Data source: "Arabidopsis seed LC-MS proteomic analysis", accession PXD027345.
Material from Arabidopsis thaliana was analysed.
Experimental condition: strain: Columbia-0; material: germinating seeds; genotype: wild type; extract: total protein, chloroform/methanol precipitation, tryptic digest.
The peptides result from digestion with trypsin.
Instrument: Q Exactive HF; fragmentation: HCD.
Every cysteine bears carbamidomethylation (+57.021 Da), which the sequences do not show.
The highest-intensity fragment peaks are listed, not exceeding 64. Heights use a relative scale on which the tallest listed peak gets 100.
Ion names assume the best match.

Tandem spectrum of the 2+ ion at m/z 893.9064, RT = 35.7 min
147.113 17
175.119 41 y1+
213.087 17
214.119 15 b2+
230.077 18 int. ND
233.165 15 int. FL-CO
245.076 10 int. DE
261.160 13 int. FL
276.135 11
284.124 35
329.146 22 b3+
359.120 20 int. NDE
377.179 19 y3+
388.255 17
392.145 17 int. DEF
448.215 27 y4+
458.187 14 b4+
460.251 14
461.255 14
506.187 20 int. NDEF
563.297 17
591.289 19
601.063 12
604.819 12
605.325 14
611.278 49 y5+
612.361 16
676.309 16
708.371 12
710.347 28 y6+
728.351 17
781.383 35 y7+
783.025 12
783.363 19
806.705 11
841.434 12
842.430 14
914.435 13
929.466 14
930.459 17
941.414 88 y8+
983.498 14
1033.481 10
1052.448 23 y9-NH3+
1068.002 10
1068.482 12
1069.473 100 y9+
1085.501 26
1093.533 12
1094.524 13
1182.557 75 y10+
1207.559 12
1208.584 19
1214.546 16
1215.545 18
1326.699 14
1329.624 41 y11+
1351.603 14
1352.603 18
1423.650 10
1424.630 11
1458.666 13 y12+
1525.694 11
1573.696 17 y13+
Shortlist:
* VNDEFLQCAVYASDR (confidence 0.99)
Modified residues: only the fixed ones; Calculated mass: 1785.7992 Da; Error: -0.5 ppm; Share of listed intensity explained: 54%; Bond coverage: 12 of 14; Residues whose order the peaks leave open: V1-N2, S13-D14